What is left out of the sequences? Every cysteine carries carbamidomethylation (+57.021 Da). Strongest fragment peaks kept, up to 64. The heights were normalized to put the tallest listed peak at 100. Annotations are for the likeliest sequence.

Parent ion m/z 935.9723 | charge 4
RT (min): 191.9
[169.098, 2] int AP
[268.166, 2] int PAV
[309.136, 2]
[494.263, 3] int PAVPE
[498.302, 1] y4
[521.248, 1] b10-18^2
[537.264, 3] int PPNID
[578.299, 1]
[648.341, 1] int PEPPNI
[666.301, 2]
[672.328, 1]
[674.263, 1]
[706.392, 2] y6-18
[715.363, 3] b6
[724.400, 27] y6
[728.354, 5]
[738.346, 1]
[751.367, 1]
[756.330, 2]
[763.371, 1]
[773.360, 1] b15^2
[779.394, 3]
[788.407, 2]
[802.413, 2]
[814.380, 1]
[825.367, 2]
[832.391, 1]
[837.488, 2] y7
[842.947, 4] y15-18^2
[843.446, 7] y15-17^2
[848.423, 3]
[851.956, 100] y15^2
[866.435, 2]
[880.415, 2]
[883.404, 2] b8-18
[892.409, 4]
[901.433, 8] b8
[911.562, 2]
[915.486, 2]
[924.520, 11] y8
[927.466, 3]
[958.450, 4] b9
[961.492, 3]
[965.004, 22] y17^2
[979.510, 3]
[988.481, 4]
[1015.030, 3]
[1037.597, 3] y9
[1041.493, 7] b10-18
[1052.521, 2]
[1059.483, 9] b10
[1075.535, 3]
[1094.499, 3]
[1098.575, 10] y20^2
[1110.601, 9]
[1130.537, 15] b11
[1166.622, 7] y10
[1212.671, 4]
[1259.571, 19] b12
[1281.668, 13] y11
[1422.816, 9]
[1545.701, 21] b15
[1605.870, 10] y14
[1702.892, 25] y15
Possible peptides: {"KVEETQGEGTAEQSAPAVPEPPNIDELSIPELHTK": "99%"}
Molecular formula: C161H258N42O60; Calculated mass: 3739.8428 Da; Error: +4.6 ppm; Share of listed intensity explained: 80%; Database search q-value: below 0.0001; Source protein: Tyrosine specific protein phosphatases domain-containing protein (TGRH88_017350, A0A7J6KE16); Protein positions: 1010-1044

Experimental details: The study covers Homo sapiens and Toxoplasma gondii RH. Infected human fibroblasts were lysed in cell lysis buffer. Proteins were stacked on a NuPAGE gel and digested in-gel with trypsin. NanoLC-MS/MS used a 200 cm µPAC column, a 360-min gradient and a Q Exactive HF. Recorded for this sample: strain: RH AP2XII-1 mAID / AP2XI-2 mAID; material: infected human foreskin fibroblast cells; genotype: AP2XII-1 and AP2XI-2 conditional double knockdown (auxin-inducible degron); treatment: indole-3-acetic acid (AP2 depletion); time: 48 h; medium: DMEM with 10% fetal bovine serum. Peptides were generated by digestion with trypsin. Acquisition was done on Q Exactive HF.